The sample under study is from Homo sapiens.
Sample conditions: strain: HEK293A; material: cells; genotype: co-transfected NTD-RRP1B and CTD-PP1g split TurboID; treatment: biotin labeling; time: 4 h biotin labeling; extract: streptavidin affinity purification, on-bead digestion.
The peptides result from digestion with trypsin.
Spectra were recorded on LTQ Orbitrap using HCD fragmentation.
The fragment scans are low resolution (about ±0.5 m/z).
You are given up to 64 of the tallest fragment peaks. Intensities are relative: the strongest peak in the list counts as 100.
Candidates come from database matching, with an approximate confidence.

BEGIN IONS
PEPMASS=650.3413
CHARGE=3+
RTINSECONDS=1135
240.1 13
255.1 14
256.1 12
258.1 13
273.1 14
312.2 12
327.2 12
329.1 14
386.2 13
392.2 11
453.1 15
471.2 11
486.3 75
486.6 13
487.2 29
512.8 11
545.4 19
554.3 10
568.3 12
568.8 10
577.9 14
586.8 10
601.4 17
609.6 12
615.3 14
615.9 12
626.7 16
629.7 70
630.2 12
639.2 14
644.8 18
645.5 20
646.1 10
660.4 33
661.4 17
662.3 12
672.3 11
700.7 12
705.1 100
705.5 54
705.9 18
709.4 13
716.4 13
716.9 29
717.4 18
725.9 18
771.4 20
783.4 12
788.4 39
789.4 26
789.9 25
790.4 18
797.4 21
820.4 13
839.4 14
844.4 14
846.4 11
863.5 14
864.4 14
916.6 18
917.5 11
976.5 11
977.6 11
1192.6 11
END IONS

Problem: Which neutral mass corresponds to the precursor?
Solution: The neutral mass is 1948.002 Da, from (m/z − 1.00728) × 3.

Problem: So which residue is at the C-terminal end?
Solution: R = arginine.

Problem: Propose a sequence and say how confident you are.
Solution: ANSVKQEFEKQDELKR
Confidence: very high
Runners-up: none found

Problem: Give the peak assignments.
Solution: b3-18 255.1, b3 273.1, y4 545.4, b11^2 645.5, y5 660.4, y6-17 771.4, y6 788.4, y13^2 839.4, y7 916.6, y7 13C 917.5, y9 1192.6